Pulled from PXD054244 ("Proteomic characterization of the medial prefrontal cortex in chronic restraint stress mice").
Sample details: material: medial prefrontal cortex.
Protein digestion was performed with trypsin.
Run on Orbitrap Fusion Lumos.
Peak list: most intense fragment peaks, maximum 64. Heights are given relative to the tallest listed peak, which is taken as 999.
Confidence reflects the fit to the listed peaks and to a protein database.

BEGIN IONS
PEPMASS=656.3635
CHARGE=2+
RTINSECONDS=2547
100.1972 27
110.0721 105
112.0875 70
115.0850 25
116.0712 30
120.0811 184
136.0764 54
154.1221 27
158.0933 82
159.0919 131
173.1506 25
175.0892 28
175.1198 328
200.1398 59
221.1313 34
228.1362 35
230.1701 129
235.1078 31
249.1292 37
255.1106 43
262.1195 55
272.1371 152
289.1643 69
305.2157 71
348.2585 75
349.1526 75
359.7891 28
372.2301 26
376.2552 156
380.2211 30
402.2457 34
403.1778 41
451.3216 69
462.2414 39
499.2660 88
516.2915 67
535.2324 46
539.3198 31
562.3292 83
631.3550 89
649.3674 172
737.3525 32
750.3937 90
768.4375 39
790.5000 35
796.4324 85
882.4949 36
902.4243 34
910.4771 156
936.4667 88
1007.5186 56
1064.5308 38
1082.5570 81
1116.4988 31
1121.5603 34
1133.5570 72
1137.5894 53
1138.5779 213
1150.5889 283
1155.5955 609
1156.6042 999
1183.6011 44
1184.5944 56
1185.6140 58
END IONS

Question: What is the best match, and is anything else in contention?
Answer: (tmtpro)-AWSFNINR
ID confidence: almost certain

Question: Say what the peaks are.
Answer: imm R-NH3 at 112.0875 | imm F at 120.0811 | y_1-NH3 at 158.0933 | imm W at 159.0919 | y_1 at 175.1198 | y_2-NH3 at 272.1371 | y_2 at 289.1643 | tag ion at 305.2157 | a_1 at 348.2585 | int SFN at 349.1526 | b_1 at 376.2552 | y_3 at 402.2457 | y_4-NH3 at 499.2660 | y_4 at 516.2915 | int WSFN at 535.2324 | b_2 at 562.3292 | b_3-H2O at 631.3550 | b_3 at 649.3674 | y_6 at 750.3937 | a_4 at 768.4375 | b_4 at 796.4324 | b_5 at 910.4771 | y_7 at 936.4667 | b_7 at 1137.5894

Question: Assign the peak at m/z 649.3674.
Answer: m/z 649.3674 is assigned as b_3, that is, the first 3 residues (AWS), charge 1+.

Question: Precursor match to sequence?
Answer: Theoretical m/z 656.3601; mass error +5.2 ppm.

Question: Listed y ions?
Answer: y1, y2, y3, y4, y6 and y7.